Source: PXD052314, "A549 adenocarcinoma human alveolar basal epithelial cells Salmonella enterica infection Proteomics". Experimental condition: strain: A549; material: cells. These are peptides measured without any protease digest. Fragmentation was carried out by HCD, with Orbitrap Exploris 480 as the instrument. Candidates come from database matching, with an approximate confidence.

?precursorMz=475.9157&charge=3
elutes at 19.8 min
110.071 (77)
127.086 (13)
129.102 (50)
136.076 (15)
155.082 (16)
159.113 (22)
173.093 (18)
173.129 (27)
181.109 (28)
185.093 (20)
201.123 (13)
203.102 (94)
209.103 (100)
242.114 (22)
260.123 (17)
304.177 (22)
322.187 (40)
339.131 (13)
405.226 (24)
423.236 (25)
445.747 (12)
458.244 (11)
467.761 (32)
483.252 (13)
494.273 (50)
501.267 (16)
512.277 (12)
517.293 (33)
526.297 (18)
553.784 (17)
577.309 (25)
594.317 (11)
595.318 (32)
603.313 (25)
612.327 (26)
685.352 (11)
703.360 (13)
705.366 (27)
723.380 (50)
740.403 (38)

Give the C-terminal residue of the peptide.
S, serine.

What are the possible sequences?
HAITATQKTVDGPS (high)

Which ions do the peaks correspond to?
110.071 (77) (H immonium)
127.086 (13) (internal GP-CO)
129.102 (50) (unassigned)
136.076 (15) (unassigned)
155.082 (16) (internal GP)
159.113 (22) (unassigned)
173.093 (18) (internal TA)
173.129 (27) (internal TV-CO)
181.109 (28) (a2+)
185.093 (20) (y2-H2O+)
201.123 (13) (internal TV)
203.102 (94) (y2+)
209.103 (100) (b2+)
242.114 (22) (y3-H2O+)
260.123 (17) (y3+)
304.177 (22) (b3-H2O+)
322.187 (40) (b3+)
339.131 (13) (unassigned)
405.226 (24) (b4-H2O+)
423.236 (25) (b4+)
445.747 (12) (unassigned)
458.244 (11) (unassigned)
467.761 (32) (b9-H2O++)
483.252 (13) (unassigned)
494.273 (50) (b5+)
501.267 (16) (unassigned)
512.277 (12) (unassigned)
517.293 (33) (b10-H2O++)
526.297 (18) (b10++)
553.784 (17) (unassigned)
577.309 (25) (b6-H2O+)
594.317 (11) (unassigned)
595.318 (32) (b6+)
603.313 (25) (b12-H2O++)
612.327 (26) (b12++)
685.352 (11) (y7-H2O+)
703.360 (13) (y7+)
705.366 (27) (b7-H2O+)
723.380 (50) (b7+)
740.403 (38) (unassigned)

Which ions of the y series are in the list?
y2, y3 and y7.

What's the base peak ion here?
Identity of m/z 209.103: b2+ - the first 2 residues (HA), charge 1+.

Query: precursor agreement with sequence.
The calculated m/z comes out at 475.9159, for an error of -0.5 ppm.